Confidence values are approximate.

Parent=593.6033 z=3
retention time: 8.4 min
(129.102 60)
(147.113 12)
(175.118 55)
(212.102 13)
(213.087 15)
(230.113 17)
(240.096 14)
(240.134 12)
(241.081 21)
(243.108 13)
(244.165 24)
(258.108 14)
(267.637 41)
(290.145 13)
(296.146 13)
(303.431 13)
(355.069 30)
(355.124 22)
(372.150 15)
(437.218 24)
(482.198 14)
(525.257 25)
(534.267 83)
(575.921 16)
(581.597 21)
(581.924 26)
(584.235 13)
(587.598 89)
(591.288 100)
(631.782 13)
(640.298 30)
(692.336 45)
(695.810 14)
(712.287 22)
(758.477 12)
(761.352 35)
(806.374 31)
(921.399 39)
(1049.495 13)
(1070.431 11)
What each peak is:
- y(1), 175.118
- y(2), 290.145
- y(3), 437.218
- y(4), 534.267
- y(4)++, 267.637
- y(5), 591.288
- y(5)++, 296.146
- y(6), 692.336
- y(7), 806.374
- y(8), 921.399
- y(9), 1049.495
- y(9)++, 525.257
- y(11)++, 640.298
- y(13)++, 761.352
- b(2), 258.108
- b(3), 372.150
- y(11)-NH3++, 631.782
- y(12)-NH3++, 695.810
- b(2)-H2O, 240.096
- b(2)-NH3, 241.081
- b(3)-NH3, 355.124
- b(4)-H2O, 482.198
- b(5)-NH3, 584.235
- b(6)-H2O, 712.287
- b(9)-NH3, 1070.431
- a(2), 230.113
- parent-H2O+++, 587.598
- internal-NQ, 243.108
Likeliest peptide: QENQTEKDNTGPFDR
How sure: very high
Modified residues: none
Monoisotopic mass: 1777.7867 Da
Explained intensity: 77%
Bonds covered: 12 of 14
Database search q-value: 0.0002

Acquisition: Protein digestion was performed with trypsin. Acquired with HCD fragmentation.